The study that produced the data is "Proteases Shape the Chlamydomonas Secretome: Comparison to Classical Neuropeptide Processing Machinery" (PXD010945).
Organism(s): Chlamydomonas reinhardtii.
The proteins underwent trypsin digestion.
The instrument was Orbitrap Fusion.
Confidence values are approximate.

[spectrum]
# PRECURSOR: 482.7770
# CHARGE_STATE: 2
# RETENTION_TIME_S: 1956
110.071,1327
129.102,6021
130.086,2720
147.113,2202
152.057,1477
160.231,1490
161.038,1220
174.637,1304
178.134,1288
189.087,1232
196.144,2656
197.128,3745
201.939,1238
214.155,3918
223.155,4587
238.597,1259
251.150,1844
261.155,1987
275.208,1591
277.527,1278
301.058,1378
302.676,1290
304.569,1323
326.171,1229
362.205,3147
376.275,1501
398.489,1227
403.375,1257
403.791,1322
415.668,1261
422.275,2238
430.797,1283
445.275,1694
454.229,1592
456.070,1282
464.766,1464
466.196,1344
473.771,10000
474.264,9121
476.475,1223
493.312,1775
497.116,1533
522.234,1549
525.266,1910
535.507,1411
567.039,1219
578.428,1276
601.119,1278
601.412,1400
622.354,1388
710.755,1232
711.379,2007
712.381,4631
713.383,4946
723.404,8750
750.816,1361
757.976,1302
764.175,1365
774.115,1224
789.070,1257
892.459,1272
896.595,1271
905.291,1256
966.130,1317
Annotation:
y1-H2O+	129.102
y1-NH3+	130.086
y1+	147.113
a2+	214.155
y2+	275.208
y5-H2O++	302.676
b3-NH3+	326.171
y6++	362.205
y3+	422.275
b4-H2O+	454.229
p-H2O++	473.771
p-NH3++	474.264
y4+	493.312
b5-H2O+	525.266
y5+	622.354
y6+	723.404
Best hit: QITEAFKK
Conf.: 0.99
Molecular formula: C44H73N11O13
Precursor error: +0.5 ppm
Bond coverage: 6 of 7
Protein's organism: Chlamydomonas reinhardtii